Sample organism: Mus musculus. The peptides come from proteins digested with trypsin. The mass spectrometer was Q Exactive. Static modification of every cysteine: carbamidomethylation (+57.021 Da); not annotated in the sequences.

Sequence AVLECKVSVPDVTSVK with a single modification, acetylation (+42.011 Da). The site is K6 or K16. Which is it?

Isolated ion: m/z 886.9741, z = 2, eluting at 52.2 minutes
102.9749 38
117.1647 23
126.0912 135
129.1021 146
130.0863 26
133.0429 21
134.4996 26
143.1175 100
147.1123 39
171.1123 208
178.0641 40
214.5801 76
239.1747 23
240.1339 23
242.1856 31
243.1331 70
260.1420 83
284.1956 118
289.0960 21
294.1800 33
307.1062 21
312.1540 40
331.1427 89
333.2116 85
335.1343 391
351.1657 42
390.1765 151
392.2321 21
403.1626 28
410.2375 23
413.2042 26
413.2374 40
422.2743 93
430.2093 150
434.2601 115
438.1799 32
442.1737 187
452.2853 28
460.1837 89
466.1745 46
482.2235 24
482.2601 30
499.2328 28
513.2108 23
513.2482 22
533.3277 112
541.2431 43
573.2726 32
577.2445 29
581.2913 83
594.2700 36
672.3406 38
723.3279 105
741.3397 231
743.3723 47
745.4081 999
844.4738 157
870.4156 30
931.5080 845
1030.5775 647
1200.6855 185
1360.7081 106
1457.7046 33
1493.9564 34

The fragment evidence, y7 at 745.4081, y9 at 931.5080 and y10 at 1030.5775, agrees with K6 but not with K16. AVLECK(+42.01)VSVPDVTSVK, modified at K6.

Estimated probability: 99%
Annotated peaks:
745.41 → y7
931.51 → y9
1030.58 → y10
171.11 → b2
442.17 → internal ECK(+42.01)-H2O
1200.69 → y11
844.47 → y8
430.21 → internal CK(+42.01)V
129.10 → y1-H2O
126.09 → imm(K(ac)-NH3)
284.20 → b3
434.26 → y4
533.33 → y5
1360.71 → y12
143.12 → a2
460.18 → internal ECK(+42.01)
331.14 → internal CK(+42.01)
333.21 → y3
243.13 → internal LE
743.37 → b6
312.15 → internal VPD
413.24 → b4
147.11 → y1
672.34 → y12-NH3²⁺
573.27 → b5
403.16 → internal LEC
130.09 → y1-NH3
413.20 → internal PDVT
133.04 → imm(C(cam))